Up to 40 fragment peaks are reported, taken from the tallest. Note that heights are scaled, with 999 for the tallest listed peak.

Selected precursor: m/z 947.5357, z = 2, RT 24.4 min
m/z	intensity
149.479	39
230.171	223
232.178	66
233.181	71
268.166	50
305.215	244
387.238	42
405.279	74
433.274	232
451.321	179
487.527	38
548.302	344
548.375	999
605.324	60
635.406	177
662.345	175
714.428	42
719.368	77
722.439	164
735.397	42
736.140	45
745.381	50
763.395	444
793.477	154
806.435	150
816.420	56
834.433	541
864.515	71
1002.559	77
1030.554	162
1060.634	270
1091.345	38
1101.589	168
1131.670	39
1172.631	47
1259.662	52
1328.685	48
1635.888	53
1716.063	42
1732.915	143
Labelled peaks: 548.38 y2 | 834.43 b6 | 763.40 b5 | 548.30 b2 | 1060.63 y8 | 305.22 cleaved tag | 433.27 b1 | 451.32 y1 | 635.41 y3 | 662.35 b4 | 1101.59 b9 | 722.44 y4 | 1030.55 b8 | 793.48 y5 | 806.44 a6 | 1002.56 a8 | 405.28 a1 | 864.52 y6 | 605.32 b3 | 816.42 b6-H2O | 1259.66 b11 | 745.38 b5-H2O | 268.17 int(APV) | 1328.69 b12-H2O | 1172.63 b10 | 735.40 a5 | 1131.67 y9
Leading candidate: [TMTpro]-QDGGTAPVAASSPK[TMTpro]
Posterior probability: 99%
Modified residues: a TMTpro tag on the N-terminus and a TMTpro tag on K14; Formula: C69[13C]14H138N18[15N]4O27; Monoisotopic mass: 1893.0453 Da; Error: +6.1 ppm; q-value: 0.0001; Observed mass: 1893.057 Da; Order not shown by the fragments: P7-V8

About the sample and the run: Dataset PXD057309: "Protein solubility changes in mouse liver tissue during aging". Derived from Mus musculus. Experimental condition: run type: fraction series; material: liver; fraction: 31. Enzyme used for proteolysis: trypsin. MS2 spectra: HCD, acquired on Orbitrap Exploris 480.